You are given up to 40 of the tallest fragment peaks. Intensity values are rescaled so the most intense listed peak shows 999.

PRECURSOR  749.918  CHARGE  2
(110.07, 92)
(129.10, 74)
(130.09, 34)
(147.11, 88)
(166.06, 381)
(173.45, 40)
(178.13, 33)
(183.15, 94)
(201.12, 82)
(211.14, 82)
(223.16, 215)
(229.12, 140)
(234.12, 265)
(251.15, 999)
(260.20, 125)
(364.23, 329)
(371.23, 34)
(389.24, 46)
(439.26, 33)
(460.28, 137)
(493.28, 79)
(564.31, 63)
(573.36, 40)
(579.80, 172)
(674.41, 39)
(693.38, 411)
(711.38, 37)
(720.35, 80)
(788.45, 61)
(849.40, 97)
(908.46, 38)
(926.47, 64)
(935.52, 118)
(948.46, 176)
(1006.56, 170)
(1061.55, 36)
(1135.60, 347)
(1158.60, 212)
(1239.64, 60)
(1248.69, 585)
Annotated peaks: 147.11 y(1); 260.20 y(2); 389.24 y(3); 460.28 y(4); 573.36 y(5); 674.41 y(6); 788.45 y(7); 935.52 y(8); 1006.56 y(9); 1135.60 y(10); 1248.69 y(11); 693.38 y(12)(2+); 251.15 b(2); 364.23 b(3); 493.28 b(4); 564.31 b(5); 711.38 b(6); 926.47 b(8); 1239.64 b(11); 129.10 y(1)-H2O; 130.09 y(1)-NH3; 371.23 y(3)-H2O; 908.46 b(8)-H2O; 223.16 a(2); 110.07 imm. H
Ranking: {"IHLEAFNTIAELK": "99%"}
Mods: none | Intensity explained: 69% | Bonds covered: 12 of 12 | Source protein: NosL family protein (SMUL_3232, A0AA86ARI7) | Position in protein: 164-176 | Protein's organism: Sulfurospirillum multivorans | Neutral mass: 1497.821 Da | Residues whose order the peaks leave open: none
Probable co-eluting peptide: DLLPIVEGSDVNTK, 2+, precursor 750.40. Ions: 229.12 b(2); 439.26 b(4); 720.35 y(7); 849.40 y(8); 948.46 y(9); 1061.55 y(10); 1158.60 y(11)

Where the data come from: Organisms in this study: Sulfurospirillum multivorans and Sulfurospirillum cavolei NBRC 109482. Cells lysed by bead mill; crude extract run briefly into SDS gel, band excised, reduced, alkylated, trypsin digested, ZipTip desalted; nano-LC C18 90 min gradient, Orbitrap Fusion DDA with HCD. The sample: material: cells; extract: crude extract, short SDS gel cleanup. Protease: trypsin. The spectra come from Orbitrap Fusion, and fragmentation was by HCD.